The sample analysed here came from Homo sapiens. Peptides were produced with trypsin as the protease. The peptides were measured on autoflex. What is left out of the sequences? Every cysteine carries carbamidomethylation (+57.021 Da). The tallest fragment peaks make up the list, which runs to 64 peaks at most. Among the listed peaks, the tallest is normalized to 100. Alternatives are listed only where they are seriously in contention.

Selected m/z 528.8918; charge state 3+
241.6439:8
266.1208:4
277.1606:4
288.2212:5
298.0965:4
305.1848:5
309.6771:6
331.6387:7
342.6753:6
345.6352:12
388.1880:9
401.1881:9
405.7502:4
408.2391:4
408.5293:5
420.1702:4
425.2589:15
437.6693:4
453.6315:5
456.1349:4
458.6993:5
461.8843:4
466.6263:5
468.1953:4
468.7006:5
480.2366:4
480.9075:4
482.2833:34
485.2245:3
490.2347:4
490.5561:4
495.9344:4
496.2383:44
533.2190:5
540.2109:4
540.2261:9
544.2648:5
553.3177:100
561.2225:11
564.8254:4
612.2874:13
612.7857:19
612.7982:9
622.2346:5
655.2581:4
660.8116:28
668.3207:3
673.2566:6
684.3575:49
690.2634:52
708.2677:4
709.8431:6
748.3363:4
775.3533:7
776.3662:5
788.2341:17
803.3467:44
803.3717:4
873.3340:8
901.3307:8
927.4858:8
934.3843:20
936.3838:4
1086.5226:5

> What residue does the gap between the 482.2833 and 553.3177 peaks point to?
A gap of 71.0344 fits alanine (A), residue mass 71.0371.

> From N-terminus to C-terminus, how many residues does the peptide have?
Length: 13 residues.

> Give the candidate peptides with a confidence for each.
1) S[+79.9663]PPHCELMAGHLR, probability 0.99

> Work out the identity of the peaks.
425.26 → y3
482.28 → y4
241.64 → y4^2
553.32 → y5
277.16 → y5^2
684.36 → y6
342.68 → y6^2
1086.52 → y9
612.29 → y10^2
408.53 → y10^3
660.81 → y11^2
788.23 → b6
901.33 → b7
408.24 → y3-NH3
401.19 → b4-H3PO4
561.22 → b5-H3PO4
690.26 → b6-H3PO4
345.64 → b6-H3PO4^2
803.35 → b7-H3PO4
934.38 → b8-H3PO4
496.24 → parent-H3PO4^3
266.12 → AGH internal
298.10 → HC internal
612.79 → y10^2 13C